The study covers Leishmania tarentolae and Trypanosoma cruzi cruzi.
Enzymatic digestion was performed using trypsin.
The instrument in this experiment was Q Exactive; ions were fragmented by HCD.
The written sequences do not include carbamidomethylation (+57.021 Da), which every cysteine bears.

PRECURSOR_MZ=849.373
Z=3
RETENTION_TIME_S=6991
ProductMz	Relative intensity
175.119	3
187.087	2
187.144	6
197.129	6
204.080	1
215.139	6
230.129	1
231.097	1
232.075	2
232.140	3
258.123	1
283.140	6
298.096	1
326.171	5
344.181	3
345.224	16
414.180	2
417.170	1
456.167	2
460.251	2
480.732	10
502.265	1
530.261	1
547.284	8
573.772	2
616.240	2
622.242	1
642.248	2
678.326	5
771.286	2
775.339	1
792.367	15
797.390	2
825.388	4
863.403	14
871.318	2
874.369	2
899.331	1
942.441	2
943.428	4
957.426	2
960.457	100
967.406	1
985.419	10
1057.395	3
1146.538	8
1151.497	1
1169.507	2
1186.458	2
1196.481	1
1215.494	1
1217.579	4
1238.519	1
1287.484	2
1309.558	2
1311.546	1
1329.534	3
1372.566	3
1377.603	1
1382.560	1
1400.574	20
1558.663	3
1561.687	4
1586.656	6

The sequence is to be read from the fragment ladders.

With a charge of 3+, the precursor at m/z 849.373 amounts to 2545.097 Da as a neutral molecule.

The y ladder begins at 19.018 (water plus a proton) and is read from the C-terminus:
y1 175.119: +156.101 = R
y2 232.140: +57.021 = G
y3 345.224: +113.084 = L/I
y4 460.251: +115.027 = D
y5 547.284: +87.033 = S
y6 678.326: +131.042 = M
y7 792.367: +114.041 = N
y8 863.403: +71.036 = A
y9 960.457: +97.054 = P
y10 1146.538: +186.081 = W
y11 1217.579: +71.041 = A
y12 1377.603: +160.024 = C(+57.02)
y14 1561.687: +184.084 = a gap that fits P + S (order open)
Interval from the last y ion to the full peptide (MH+): 984.42 = a gap, not read here

b ladder as read from the N-terminus, with a proton (1.007) as the base:
b2 215.139: +214.132 = a gap that fits L/I + T (order open)
b3 344.181: +129.042 = E
b4 530.261: +186.080 = W
b 825.388: +295.127 = a gap, not read here
b 985.419: +160.031 = C(+57.02)
b 1169.507: +184.088 = a gap that fits P + S (order open)
b 1329.534: +160.027 = C(+57.02)
b 1400.574: +71.040 = A
b 1586.656: +186.082 = W

These singly charged ions give only part of the sequence: {214.132}EW{295.127}C{184.088}CAWPANMSDLGR. Any L could be I.

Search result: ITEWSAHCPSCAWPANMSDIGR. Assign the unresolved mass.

- IT: calculated 214.132, observed 214.132
- SAH: calculated 295.128, observed 295.127
- PS: calculated 184.085, observed 184.088
Calculated mass 2545.094 Da; observed 2545.097 Da.

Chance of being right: 0.99
Annotation:
* 175.119 = y1
* 232.140 = y2
* 345.224 = y3
* 460.251 = y4
* 547.284 = y5
* 678.326 = y6
* 792.367 = y7
* 863.403 = y8
* 960.457 = y9
* 480.732 = y9(2+)
* 1146.538 = y10
* 573.772 = y10(2+)
* 1217.579 = y11
* 1377.603 = y12
* 1561.687 = y14
* 215.139 = b2
* 344.181 = b3
* 530.261 = b4
* 825.388 = b7
* 985.419 = b8
* 1169.507 = b10
* 1329.534 = b11
* 1400.574 = b12
* 1586.656 = b13
* 775.339 = y7-17
* 942.441 = y9-18
* 943.428 = y9-17
* 197.129 = b2-18
* 326.171 = b3-18
* 967.406 = b8-18
* 1151.497 = b10-18
* 1382.560 = b12-18
* 187.144 = a2
* 502.265 = a4
* 797.390 = a7
* 957.426 = a8
* 1558.663 = a13
* 204.080 = int CA-28
* 230.129 = int AW-28
* 231.097 = int TE
* 232.075 = int CA
* 258.123 = int AW
* 283.140 = int PAN
* 298.096 = int HC
* 414.180 = int PANM
* 456.167 = int SAHC
* 616.240 = int PANMSD